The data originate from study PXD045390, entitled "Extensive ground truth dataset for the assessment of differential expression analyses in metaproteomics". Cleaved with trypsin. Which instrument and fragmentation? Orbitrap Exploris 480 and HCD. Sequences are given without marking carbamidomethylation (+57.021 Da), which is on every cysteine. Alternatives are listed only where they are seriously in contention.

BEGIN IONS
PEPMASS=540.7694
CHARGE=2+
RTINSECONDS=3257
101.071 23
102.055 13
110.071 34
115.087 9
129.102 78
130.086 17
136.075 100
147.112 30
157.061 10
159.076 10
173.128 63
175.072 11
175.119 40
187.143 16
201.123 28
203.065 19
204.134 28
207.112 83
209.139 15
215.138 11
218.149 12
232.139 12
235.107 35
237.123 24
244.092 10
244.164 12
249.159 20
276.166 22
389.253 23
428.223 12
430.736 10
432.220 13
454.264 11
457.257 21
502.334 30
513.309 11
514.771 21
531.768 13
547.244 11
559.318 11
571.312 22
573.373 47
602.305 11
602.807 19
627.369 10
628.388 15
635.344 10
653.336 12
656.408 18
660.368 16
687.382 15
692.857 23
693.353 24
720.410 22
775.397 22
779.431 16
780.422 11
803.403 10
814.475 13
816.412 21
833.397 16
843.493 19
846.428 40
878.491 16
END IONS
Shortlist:
- SDGTM(ox)ALITR [50%]
- SDGTM(ox)ALLTR [50%]
Leucine and isoleucine cannot be told apart here.
Observed mass: 1079.524 Da
Annotation (top candidate): 175.119 is y1+ +R, 276.166 is y2+ +T, 389.253 is y3+ +I, 502.334 is y4+ +L, 573.373 is y5+ +A, 720.410 is y6+ +M(ox), 878.491 is y8+ +GT, 203.065 is b2+ +SD, 656.408 is y6-CH4SO+, 814.475 is y8-CH4SO+, 430.736 is y8-H2O++, 175.072 is a2+, 531.768 is precursor-H2O++